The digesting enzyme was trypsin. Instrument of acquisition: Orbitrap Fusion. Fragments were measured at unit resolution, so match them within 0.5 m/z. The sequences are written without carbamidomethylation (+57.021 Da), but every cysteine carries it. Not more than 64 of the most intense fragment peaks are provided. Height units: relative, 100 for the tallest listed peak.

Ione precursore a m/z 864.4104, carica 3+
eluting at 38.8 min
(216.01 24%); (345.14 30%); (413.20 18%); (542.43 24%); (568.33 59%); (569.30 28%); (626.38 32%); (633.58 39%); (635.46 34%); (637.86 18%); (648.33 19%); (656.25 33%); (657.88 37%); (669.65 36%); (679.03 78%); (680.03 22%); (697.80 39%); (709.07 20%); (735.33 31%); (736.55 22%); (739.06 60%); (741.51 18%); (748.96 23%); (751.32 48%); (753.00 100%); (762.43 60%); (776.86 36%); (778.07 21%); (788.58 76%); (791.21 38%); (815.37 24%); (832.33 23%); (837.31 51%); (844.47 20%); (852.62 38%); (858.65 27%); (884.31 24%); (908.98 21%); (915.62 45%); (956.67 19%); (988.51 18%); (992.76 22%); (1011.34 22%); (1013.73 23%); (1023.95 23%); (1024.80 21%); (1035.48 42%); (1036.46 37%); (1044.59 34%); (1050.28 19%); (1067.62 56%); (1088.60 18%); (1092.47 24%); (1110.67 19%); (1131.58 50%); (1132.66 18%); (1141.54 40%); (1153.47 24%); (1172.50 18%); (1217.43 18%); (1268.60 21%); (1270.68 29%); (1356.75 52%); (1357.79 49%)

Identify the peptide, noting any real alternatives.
{"QSEISAM[Oxidation]EIDDPKSESSDQILPR": "firm, 99%"}

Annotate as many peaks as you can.
y5 626.38
y6 741.51
y8 915.62
y9 1044.59
y10 1131.58
y12 1356.75
y12++ 679.03
y18++ 1023.95
y19++ 1067.62
b2 216.01
b3 345.14
b12-H2O++ 657.88
a10 1092.47
y17++ or b9-NH3 988.51
prec-H2O+++ 858.65
y10 M+1 1132.66
y12 M+1 1357.79

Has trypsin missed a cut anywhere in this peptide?
After K13; 1 in total.